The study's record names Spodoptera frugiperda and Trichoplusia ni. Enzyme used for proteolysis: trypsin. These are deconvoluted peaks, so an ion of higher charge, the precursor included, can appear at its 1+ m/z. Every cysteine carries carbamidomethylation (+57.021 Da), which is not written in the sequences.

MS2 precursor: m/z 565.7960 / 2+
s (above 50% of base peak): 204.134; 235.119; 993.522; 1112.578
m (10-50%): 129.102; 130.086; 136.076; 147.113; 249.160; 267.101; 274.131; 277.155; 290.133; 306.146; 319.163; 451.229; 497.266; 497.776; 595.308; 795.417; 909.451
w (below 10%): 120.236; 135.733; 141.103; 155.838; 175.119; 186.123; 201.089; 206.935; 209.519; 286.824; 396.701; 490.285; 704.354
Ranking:
1. HPTSLYIN[Deamidated]GK [99%]
Formula: C51H79N13O16
Calculated monoisotopic mass: 1129.5768 Da
Precursor mass error: +0.6 ppm
Observed mass: 1129.577 Da
Residues the ladder does not order: S4-L5, Y6-I7
What each peak is: 129.10 [y1-H2O]; 130.09 [y1-NH3]; 136.08 [imm(Y)]; 147.11 [y1]; 186.12 [y2-H2O]; 204.13 [y2]; 235.12 [b2]; 249.16 [LY-CO internal]; 277.16 [LY internal]; 319.16 [y3]; 497.27 [y9++]; 595.31 [y5]; 795.42 [y7]; 909.45 [b8-H2O]; 993.52 [y9]